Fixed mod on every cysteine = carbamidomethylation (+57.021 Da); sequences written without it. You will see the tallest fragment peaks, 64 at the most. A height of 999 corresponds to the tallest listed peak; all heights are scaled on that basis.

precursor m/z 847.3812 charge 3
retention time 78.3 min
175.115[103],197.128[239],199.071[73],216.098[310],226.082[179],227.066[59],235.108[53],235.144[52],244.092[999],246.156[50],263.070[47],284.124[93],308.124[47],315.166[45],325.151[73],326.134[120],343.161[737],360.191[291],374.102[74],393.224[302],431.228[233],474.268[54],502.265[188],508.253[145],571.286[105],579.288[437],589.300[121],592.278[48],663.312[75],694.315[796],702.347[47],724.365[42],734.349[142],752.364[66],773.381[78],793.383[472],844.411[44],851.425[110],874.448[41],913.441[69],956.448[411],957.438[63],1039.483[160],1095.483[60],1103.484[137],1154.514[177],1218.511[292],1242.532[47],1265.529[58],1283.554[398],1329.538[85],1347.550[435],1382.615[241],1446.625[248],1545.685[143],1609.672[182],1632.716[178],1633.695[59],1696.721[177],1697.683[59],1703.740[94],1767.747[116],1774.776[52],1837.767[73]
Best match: NEVPVYAASYVEDM(ox)YVDADFAR (prob. 0.99)
PTMs: oxidation on M14
Precursor mass error: +0.2 ppm
Backbone bonds with an ion: 17 of 21
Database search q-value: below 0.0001
Species: Sordaria macrospora
Neutral mass: 2539.122 Da
Peak labels: 197.128 is int. VP, 216.098 is a2, 226.082 is b2-H2O, 227.066 is b2-NH3, 235.108 is int. YA, 244.092 is b2, 246.156 is y2, 263.070 is int. DM(ox), 315.166 is a3, 325.151 is b3-H2O, 326.134 is b3-NH3, 343.161 is b3, 360.191 is int. PVY, 393.224 is y3, 431.228 is int. PVYA, 502.265 is int. PVYAA, 508.253 is y4, 579.288 is y5, 589.300 is int. PVYAAS, 694.315 is y6, 702.347 is b6, 773.381 is b7, 793.383 is y7, 844.411 is b8, 913.441 is b9-H2O, 956.448 is y8, 1039.483 is y9-CH4SO, 1103.484 is y9, 1154.514 is y10-CH4SO, 1218.511 is y10, 1283.554 is y11-CH4SO, 1329.538 is y11-H2O, 1347.550 is y11, 1382.615 is y12-CH4SO, 1446.625 is y12, 1545.685 is y13-CH4SO, 1609.672 is y13, 1632.716 is y14-CH4SO, 1696.721 is y14, 1767.747 is y15

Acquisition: Taxon: Sordaria macrospora. Sample details: strain: R19027 (wild type); genotype: wild type; genome: PRJNA391581; material: mycelium; time: 7 days; medium: BMM liquid medium; method: trypsin digestion, pH 8. The proteins were cleaved with trypsin.